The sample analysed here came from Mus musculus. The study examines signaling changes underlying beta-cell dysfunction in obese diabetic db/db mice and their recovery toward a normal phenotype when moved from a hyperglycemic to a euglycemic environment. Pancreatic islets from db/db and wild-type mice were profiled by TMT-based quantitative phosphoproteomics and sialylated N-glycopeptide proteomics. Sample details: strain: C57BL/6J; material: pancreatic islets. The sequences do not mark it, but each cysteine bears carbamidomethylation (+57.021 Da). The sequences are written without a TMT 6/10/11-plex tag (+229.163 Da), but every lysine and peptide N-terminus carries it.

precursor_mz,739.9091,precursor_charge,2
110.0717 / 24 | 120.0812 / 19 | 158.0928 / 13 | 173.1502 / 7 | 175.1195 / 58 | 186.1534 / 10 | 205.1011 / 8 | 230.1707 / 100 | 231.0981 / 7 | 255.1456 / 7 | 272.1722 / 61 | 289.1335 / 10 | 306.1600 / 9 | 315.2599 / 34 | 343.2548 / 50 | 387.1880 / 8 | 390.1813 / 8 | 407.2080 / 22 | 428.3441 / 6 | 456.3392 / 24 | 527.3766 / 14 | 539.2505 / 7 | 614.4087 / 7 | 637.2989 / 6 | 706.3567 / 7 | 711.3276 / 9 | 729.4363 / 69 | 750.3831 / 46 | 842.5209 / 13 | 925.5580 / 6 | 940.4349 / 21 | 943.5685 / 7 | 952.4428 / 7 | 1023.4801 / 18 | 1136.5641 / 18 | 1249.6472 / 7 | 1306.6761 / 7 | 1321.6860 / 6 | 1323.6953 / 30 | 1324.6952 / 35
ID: LIASN[Deamidated]ITETMR (high, 99%)
Mods: deamidation on N5; Formula: C60[13C]4H112N15[15N]O21S; Share of listed intensity explained: 68%; Backbone bonds with an ion: 10 of 10; From protein: NPC intracellular cholesterol transporter 1 (Npc1, O35604); Organism: Mus musculus; Order taken from the database: none
Peak annotations:
- 158.09: y1-NH3
- 175.12: y1
- 230.17: whole tag
- 231.10: TE internal
- 289.13: y2-NH3
- 306.16: y2
- 315.26: a1
- 343.25: b1
- 387.19: IASN[Deamidated] internal
- 390.18: y3-NH3
- 407.21: y3
- 428.34: a2
- 456.34: b2
- 527.38: b3
- 614.41: b4
- 637.30: y5
- 729.44: b5
- 750.38: y6
- 842.52: b6
- 925.56: b7-H2O
- 943.57: b7
- 952.44: y8
- 1023.48: y9
- 1136.56: y10